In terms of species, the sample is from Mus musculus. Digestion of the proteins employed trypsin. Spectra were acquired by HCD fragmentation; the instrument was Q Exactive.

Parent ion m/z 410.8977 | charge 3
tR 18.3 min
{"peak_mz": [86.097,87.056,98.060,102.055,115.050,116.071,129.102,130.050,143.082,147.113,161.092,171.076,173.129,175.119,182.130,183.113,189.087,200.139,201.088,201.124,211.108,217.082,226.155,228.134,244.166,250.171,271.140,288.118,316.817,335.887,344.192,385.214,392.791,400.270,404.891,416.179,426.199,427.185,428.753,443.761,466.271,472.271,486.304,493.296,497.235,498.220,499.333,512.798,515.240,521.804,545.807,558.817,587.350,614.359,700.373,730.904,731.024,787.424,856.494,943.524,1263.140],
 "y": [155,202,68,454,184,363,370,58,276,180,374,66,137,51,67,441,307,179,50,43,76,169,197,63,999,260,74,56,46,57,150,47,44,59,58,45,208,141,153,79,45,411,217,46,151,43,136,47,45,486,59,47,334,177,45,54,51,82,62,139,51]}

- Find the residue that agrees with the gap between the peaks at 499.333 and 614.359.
  Difference 115.026, in line with aspartate (D) (residue mass 115.027).

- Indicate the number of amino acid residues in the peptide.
  Residue count: 10.

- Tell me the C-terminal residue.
  K, that is, lysine.

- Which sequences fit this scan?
  STVSK(gg)DVRPK (confidence 99%)

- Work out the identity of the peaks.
  129.102 → y1-H2O
147.113 → y1
161.092 → a2
171.076 → b2-H2O
173.129 → TV-CO internal
183.113 → TV-H2O internal
189.087 → b2
201.124 → TV internal
226.155 → y2-H2O
244.166 → y2
250.171 → y4^2+
400.270 → y3
404.891 → precursor-H2O^3+
428.753 → y6^2+
472.271 → y7^2+
499.333 → y4
512.798 → y8-H2O^2+
521.804 → y8^2+
614.359 → y5
856.494 → y6
943.524 → y7